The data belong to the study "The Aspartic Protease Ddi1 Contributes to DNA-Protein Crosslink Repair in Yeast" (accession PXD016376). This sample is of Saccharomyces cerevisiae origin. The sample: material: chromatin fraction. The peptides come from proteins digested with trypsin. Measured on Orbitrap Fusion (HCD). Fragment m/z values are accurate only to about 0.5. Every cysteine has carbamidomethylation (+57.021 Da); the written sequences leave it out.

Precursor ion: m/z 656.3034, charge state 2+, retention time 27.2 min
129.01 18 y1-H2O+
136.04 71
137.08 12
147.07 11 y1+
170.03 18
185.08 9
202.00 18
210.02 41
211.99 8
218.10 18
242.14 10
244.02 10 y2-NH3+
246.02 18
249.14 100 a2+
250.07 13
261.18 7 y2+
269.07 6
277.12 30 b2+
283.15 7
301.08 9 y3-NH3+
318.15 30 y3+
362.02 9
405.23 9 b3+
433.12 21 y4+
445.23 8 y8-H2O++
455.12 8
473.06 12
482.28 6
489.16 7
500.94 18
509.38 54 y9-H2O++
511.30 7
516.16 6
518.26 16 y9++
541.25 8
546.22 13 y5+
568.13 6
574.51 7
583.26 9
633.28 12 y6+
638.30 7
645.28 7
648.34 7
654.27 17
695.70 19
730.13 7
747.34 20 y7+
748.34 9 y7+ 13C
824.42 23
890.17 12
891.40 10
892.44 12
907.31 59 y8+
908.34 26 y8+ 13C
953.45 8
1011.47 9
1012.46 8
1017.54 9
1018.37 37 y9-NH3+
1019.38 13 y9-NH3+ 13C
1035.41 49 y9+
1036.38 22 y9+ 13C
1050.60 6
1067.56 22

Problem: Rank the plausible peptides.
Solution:
- YLQCNSLDGNK	high, 99%

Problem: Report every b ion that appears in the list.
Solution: b2 and b3.

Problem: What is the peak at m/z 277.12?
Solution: The ion at m/z 277.12 is b2+, corresponding to the first 2 residues (YL), charge 1+.

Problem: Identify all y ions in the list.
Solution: y1, y2, y3, y4, y5, y6, y7, y8 and y9.

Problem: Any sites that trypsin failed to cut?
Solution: It has none.